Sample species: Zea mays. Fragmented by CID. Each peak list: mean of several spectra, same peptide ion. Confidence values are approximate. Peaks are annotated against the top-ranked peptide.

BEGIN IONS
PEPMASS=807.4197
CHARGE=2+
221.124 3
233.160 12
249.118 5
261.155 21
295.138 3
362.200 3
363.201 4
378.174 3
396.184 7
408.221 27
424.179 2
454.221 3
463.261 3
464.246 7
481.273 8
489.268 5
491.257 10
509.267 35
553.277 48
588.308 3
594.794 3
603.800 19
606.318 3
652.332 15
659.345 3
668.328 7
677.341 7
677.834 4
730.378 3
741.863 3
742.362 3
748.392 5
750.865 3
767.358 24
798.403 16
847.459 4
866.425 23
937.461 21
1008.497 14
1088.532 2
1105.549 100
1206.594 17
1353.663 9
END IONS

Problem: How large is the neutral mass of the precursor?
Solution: Neutral mass: 1612.825 Da; formula: (m/z − 1.00728) × 2.

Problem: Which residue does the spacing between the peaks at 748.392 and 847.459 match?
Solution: The interval measures 99.067 and matches valine (V), residue mass 99.068.

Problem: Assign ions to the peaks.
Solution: 489.268: y4+, 652.332: y5+, 767.358: y6+, 866.425: y7+, 937.461: y8+, 1008.497: y9+, 1105.549: y10+, 553.277: y10++, 1206.594: y11+, 603.800: y11++, 1353.663: y12+, 750.865: y13++, 261.155: b2+, 408.221: b3+, 509.267: b4+, 606.318: b5+, 748.392: b7+, 847.459: b8+, 1088.532: y10-NH3+, 594.794: y11-H2O++, 668.328: y12-H2O++, 741.863: y13-H2O++, 742.362: y13-NH3++, 491.257: b4-H2O+, 588.308: b5-H2O+, 659.345: b6-H2O+, 730.378: b7-H2O+, 233.160: a2+, 481.273: a4+, 798.403: parent-H2O++, 221.124: int. FT-CO, 249.118: int. FT, 295.138: int. FF, 378.174: int. FFT-H2O, 396.184: int. FFT, 454.221: int. PAAVD

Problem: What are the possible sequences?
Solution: LFFTPAAVDYLNSR, 99%

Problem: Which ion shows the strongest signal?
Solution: The ion at m/z 1105.549 is y10+, corresponding to the last 10 residues (PAAVDYLNSR), charge 1+.